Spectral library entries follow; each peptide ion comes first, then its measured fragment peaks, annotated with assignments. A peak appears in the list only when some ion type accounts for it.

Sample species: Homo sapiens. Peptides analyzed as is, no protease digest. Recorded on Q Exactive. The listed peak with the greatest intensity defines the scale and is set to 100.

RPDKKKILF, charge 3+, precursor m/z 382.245
<peaks>
(979.6403,100.0) <b8>
(369.1880,86.5) <b3>
(776.5382,74.0) <y6>
(166.0863,59.9) <y1>
(951.6445,58.4) <a8>
(866.5574,49.0) <b7>
(848.5490,32.3) <b7-H2O>
(759.5109,31.9) <y6-NH3>
(753.4734,23.5) <b6>
(254.1609,22.4) <b2>
(648.4437,16.7) <y5>
(279.1694,7.9) <y2>
(520.3473,7.7) <y4>
(625.3810,6.9) <b5>
(351.1774,6.6) <b3-H2O>
(971.5882,6.4) <y8-NH3>
(497.2836,5.7) <b4>
(483.3644,5.0) <KKIL internal>
</peaks>
Probability: 99%

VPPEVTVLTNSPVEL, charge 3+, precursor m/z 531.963
<peaks>
(722.4095,100.0) <b7>
(1119.6123,89.0) <b11-H2O>
(243.1353,88.0) <y2-H2O>
(132.1020,77.2) <y1>
(197.1283,69.7) <b2>
(623.3402,60.8) <b6>
(835.4935,54.2) <b8>
(423.2238,48.8) <b4>
(605.3287,48.5) <b6-H2O>
(169.1332,46.9) <a2>
(1137.6095,43.7) <b11>
(326.1706,42.6) <PEV internal>
(704.3976,25.9) <b7-H2O>
(457.2657,23.9) <y4>
(522.2952,21.0) <b5>
(694.4133,18.3) <a7>
(524.2694,15.8) <PPEVT internal>
(324.1544,13.9) <PPE internal>
(936.5314,11.3) <b9>
</peaks>
Probability: 99%